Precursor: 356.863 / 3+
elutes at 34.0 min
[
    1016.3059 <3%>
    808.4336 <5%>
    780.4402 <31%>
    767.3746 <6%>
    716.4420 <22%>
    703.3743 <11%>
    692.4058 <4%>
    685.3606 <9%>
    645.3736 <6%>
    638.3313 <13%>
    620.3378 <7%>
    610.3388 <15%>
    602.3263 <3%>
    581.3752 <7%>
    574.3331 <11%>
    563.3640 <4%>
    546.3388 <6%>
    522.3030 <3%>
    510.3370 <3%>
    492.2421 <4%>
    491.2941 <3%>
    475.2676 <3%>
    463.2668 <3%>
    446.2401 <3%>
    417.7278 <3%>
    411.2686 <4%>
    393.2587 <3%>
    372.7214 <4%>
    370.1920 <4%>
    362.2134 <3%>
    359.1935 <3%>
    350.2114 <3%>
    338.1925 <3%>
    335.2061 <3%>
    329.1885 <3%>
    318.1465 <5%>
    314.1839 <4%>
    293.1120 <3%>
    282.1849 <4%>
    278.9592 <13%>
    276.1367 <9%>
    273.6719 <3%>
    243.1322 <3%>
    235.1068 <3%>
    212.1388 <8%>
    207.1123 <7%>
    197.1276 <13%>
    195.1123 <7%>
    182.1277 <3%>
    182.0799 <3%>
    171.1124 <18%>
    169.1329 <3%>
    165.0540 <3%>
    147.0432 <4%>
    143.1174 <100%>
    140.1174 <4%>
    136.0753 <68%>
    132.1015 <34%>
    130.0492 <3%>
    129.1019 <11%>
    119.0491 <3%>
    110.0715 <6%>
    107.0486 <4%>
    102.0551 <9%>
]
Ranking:
  GLM(+15.99)KKAYEL - more likely than not
  GIM(+15.99)KKAYEL - less likely
The I/L forms fit the peaks equally well.
Observed mass: 1067.567 Da
Interpreted peaks (best match):
a2	143.12
Imm-Y	136.08
y1	132.10
a7	780.44
b2	171.11
b5	574.33
internal M(+15.99)K	276.14
Imm-E	102.06
internal AY-28	207.11
b6-64	581.38
a5	546.34
b6	645.37
b3	318.15
b7	808.43
b6-18^2+	314.18
internal KAYE	492.24
internal KKAY	491.29
y2-18	243.13
b4	446.24
internal AY	235.11
internal YE	293.11
internal M(+15.99)KKA	475.27
b5-64	510.34

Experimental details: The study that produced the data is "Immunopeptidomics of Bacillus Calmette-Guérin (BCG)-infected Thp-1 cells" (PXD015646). Recorded for this sample: organism: Homo sapiens infected with Mycobacterium bovis BCG; strain: THP-1; material: macrophage-like cells (PMA-differentiated); treatment: infection with BCG-GFP; extract: HLA class I-bound peptides (W6/32 immunoprecipitation); fraction: pooled odd HPLC fractions. Digestion: none; peptides measured without protease treatment. The peptides were measured on Orbitrap Fusion Lumos.